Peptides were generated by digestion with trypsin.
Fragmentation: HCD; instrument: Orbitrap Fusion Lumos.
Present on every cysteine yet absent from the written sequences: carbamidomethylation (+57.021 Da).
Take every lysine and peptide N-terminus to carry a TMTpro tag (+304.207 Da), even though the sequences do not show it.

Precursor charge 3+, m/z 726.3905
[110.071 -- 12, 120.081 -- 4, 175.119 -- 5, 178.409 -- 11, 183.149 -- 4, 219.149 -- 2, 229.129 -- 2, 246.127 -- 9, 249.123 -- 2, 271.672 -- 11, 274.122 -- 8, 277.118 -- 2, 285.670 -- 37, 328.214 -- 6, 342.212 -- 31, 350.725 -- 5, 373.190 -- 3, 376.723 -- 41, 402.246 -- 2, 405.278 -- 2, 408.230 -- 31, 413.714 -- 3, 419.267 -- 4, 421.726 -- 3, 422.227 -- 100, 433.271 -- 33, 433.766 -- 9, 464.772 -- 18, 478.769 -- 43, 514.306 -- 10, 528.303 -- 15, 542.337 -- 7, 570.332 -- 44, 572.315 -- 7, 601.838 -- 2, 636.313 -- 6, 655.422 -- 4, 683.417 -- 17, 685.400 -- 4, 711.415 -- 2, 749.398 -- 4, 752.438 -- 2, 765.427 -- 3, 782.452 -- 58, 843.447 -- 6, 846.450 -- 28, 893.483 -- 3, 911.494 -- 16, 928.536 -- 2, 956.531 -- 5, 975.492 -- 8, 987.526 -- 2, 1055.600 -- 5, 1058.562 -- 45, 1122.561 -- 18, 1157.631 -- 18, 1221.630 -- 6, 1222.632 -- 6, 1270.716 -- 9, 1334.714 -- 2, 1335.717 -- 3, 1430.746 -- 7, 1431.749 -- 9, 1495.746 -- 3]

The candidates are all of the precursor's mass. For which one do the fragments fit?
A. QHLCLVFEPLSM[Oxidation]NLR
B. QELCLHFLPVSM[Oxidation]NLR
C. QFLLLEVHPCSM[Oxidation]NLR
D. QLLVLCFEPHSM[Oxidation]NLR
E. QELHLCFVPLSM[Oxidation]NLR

QHLCLVFEPLSM[Oxidation]NLR, option A. The counts of b and y ions that match are 21 for A, 4 for B, 4 for C, 4 for D and 6 for E.

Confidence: 99%
Fragment matches: immonium H 110.07, immonium F 120.08, y_1 175.12, internal LC-28 246.13, internal FE-28 249.12, internal LC 274.12, internal FE 277.12, b_2(2+) 285.67, b_3(2+) 342.21, internal CLV 373.19, y_3 402.25, a_1 405.28, b_4-17(2+) 413.71, b_4(2+) 422.23, b_1 433.27, b_5(2+) 478.77, b_6(2+) 528.30, a_2 542.34, b_2 570.33, y_5-64 572.32, b_7(2+) 601.84, y_5 636.31, a_3 655.42, b_3 683.42, y_6-64 685.40, y_6 749.40, y_7-64 782.45, b_4 843.45, y_7 846.45, y_8-64 911.49, a_5 928.54, b_5 956.53, y_8 975.49, b_6 1055.60, y_9-64 1058.56, y_9 1122.56, y_10-64 1157.63, y_10 1221.63, y_10 13C 1222.63, y_11-64 1270.72, y_11 1334.71, y_11 13C 1335.72, y_12-64 1430.75, y_12-64 13C 1431.75